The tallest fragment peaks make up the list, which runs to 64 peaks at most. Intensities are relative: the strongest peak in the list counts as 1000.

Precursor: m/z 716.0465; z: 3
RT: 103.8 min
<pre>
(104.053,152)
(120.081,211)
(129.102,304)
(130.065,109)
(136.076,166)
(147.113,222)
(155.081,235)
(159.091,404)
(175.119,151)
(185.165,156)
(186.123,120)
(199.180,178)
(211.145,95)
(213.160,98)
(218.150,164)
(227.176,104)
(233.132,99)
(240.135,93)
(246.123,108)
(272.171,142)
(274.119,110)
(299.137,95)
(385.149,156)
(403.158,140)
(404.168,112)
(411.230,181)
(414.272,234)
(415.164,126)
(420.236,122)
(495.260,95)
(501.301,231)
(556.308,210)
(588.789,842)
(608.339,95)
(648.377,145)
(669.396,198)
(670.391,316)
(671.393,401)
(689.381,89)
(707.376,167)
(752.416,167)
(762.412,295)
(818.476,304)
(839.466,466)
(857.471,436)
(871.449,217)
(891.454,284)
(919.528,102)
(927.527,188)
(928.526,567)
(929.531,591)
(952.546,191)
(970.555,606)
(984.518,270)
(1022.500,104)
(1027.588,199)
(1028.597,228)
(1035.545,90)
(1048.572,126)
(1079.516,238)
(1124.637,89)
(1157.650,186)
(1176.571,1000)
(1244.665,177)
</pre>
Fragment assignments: y1 +K = 147.11, y2 +A = 218.15, y4 +PV = 414.27, y5 +S = 501.30, y6 +F = 648.38, y7 +N = 762.41, y8 +E = 891.45, y9 +M = 1022.50, y10 +G = 1079.52, y11 +P = 1176.57, y11^2 = 588.79, b5 = 556.31, b6 +I = 669.40, b8 +TS = 857.47, b9 +L = 970.56, b11 +PG = 1124.64, y1-H2O = 129.10, b2-NH3 = 240.14, b2-H2O^2 = 120.08, b8-H2O = 839.47, b8-H2O^2 = 420.24, b9-H2O = 952.55, int(PG) = 155.08, int(LP) = 211.15, int(PGME) = 415.16, imm. M = 104.05
Possible sequences:
- KQLADITSLPGMENFSPVAK | 0.99
Formula: C95H156N24O30S | Theoretical neutral mass: 2145.1140 Da | Share of listed intensity explained: 50% | Backbone bonds with an ion: 13 of 19 | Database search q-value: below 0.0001

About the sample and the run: The protease here was trypsin. Measured on Orbitrap Exploris 480 (HCD).